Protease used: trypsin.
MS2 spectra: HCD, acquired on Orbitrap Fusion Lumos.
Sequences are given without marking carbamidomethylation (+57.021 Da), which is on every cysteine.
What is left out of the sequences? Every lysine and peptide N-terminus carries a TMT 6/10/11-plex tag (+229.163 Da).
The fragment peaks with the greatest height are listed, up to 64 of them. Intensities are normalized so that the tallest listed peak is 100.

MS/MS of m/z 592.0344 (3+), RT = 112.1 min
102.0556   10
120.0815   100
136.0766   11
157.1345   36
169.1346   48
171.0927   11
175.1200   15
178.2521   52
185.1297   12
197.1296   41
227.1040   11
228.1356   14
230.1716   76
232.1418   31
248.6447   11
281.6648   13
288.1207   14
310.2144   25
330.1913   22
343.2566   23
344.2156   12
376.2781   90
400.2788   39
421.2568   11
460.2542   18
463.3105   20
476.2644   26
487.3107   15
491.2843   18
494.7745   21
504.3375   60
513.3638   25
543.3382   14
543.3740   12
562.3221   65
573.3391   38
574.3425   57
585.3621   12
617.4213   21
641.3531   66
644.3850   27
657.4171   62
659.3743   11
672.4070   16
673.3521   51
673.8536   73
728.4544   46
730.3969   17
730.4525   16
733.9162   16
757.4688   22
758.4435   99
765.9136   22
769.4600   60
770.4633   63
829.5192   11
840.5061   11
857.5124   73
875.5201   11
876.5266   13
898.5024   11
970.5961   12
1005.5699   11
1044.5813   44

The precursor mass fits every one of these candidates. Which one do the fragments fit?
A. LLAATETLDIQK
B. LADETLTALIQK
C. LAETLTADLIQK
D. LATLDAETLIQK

Pick C, LAETLTADLIQK. In terms of matched b and y ions, the counts are 4 for A, 5 for B, 8 for C and 5 for D.

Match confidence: 99%
Peaks accounted for:
376.28,y1
230.17,cleaved tag
504.34,y2
1044.58,b8
644.39,b4
343.26,b1
757.47,b5
617.42,y3
487.31,y2-17
543.34,b3
840.51,b6-18
102.06,E immonium